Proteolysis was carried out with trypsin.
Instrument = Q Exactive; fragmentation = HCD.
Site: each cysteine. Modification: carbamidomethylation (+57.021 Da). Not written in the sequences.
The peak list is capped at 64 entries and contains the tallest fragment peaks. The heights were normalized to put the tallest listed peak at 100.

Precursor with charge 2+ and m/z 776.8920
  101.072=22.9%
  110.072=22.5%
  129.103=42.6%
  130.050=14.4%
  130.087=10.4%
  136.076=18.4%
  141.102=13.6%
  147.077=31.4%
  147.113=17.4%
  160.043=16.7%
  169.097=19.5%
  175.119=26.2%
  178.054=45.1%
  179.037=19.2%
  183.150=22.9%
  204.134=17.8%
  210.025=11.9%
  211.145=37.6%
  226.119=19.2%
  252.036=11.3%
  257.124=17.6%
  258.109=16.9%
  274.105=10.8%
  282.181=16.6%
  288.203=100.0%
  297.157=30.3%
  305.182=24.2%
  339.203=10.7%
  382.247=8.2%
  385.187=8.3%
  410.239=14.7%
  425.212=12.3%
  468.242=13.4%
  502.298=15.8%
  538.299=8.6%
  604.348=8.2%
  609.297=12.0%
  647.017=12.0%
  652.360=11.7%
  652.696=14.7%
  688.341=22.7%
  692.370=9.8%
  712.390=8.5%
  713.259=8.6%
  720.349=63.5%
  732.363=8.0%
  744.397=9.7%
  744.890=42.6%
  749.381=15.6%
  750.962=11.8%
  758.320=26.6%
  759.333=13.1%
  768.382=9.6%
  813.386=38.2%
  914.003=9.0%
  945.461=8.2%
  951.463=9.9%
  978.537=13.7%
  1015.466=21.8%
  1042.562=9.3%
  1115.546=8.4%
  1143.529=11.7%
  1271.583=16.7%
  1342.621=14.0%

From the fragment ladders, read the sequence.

Converting the precursor at m/z 776.8920 (2+) to neutral mass gives 1551.769 Da.

Start at 19.018 (water plus a proton) and follow the y series from the C-terminus:
y1 147.113: +128.095 = K
y2 204.134: +57.021 = G
y3 305.182: +101.048 = T
y4 468.242: +163.060 = Y
y(n) 813.386: +345.144 = residues not identified by this step
y(n) 1015.466: +202.080 = a gap that could be A + M, or T + T
y(n) 1143.529: +128.063 = Q
y(n) 1271.583: +128.054 = a gap that could be Q, or A + G
y(n) 1342.621: +71.038 = A
The whole peptide (MH+) lies 210.16 above the last y ion, matching a gap that could be L/I + P

b ladder from the N-terminus, baseline proton = 1.007:
b2 211.145: +210.138 = a gap that could be L/I + P
b3 282.181: +71.036 = A
b4 339.203: +57.022 = G
b5 410.239: +71.036 = A
b6 538.299: +128.060 = Q

These steps get as far as {210.138}AGAQ{202.080}{345.144}YTGK, leaving the gaps open.

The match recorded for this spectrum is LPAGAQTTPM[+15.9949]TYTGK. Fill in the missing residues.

Gap 210.138 -> LP (210.137)
Gap 202.080 -> TT (202.095)
Gap 345.144 -> PM[+15.9949]T (345.136)
Total: 1551.760 Da calculated, 1551.769 Da from the precursor.

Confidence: 99%
Labelled peaks: 101.072 -> imm Q, 129.103 -> y1-H2O, 130.087 -> y1-NH3, 136.076 -> imm Y, 147.113 -> y1, 183.150 -> a2, 204.134 -> y2, 211.145 -> b2, 226.119 -> internal PAG, 257.124 -> internal GAQ, 282.181 -> b3, 297.157 -> internal PAGA, 305.182 -> y3, 339.203 -> b4, 382.247 -> a5, 410.239 -> b5, 425.212 -> internal PAGAQ, 468.242 -> y4, 538.299 -> b6, 688.341 -> y14-CH4SO++, 720.349 -> y14++, 744.890 -> prec-CH4SO++, 749.381 -> y7-CH4SO, 768.382 -> prec-NH3++, 813.386 -> y7, 1015.466 -> y9, 1143.529 -> y10, 1271.583 -> y12, 1342.621 -> y13